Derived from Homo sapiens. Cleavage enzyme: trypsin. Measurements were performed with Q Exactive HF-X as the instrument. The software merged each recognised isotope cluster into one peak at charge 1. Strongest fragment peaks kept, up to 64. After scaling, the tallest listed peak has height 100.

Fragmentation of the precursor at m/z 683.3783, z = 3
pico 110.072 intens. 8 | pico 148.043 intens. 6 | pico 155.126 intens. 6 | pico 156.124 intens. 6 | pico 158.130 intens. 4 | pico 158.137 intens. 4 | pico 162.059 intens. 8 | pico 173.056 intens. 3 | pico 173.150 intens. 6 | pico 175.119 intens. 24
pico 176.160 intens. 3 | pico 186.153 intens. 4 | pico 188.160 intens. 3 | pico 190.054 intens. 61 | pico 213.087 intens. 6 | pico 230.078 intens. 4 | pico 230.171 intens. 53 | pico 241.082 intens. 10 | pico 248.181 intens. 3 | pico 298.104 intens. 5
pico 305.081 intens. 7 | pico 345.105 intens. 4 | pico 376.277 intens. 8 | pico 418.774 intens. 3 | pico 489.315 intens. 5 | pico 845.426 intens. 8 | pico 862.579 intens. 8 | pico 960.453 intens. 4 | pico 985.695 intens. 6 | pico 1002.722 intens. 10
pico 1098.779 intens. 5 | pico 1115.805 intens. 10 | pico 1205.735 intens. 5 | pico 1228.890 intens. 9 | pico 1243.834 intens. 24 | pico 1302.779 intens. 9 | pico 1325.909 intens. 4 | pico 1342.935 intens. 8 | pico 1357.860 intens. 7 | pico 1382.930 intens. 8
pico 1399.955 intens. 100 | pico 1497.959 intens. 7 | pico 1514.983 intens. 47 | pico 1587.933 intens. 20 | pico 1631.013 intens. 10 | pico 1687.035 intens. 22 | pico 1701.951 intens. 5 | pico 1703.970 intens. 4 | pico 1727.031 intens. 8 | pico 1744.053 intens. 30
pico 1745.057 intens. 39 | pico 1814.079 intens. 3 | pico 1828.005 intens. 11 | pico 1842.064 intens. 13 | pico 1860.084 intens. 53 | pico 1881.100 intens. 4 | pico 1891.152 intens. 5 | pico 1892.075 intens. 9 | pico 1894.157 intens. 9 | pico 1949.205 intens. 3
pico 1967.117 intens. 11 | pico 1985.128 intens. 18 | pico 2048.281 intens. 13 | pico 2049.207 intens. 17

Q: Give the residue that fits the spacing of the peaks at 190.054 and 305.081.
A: Gap 115.027: aspartate (D), residue mass 115.027.

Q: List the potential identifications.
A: [+42.0106]-M[+15.9949]DGGDDGNLIIK[+229.1629]K[+229.1629]R
Probability correct: 0.99
Could also be: -

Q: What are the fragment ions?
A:
  175.119 y1
  1002.722 y4
  1115.805 y5
  1228.890 y6
  1342.935 y7
  1399.955 y8
  1514.983 y9
  1687.035 y11
  1744.053 y12
  190.054 b1
  305.081 b2
  985.695 y4-NH3
  1098.779 y5-NH3
  1325.909 y7-NH3
  1382.930 y8-NH3
  1497.959 y9-NH3
  1727.031 y12-NH3
  1842.064 y13-NH3
  241.082 b2-CH4SO
  298.104 b3-CH4SO
  162.059 a1
  173.056 int. DG
  230.078 int. DGG
  345.105 int. DGGD
  230.171 cleaved tag
  1745.057 y12 isotope

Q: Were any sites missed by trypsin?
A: 2, on the C-terminal side of K12 and K13.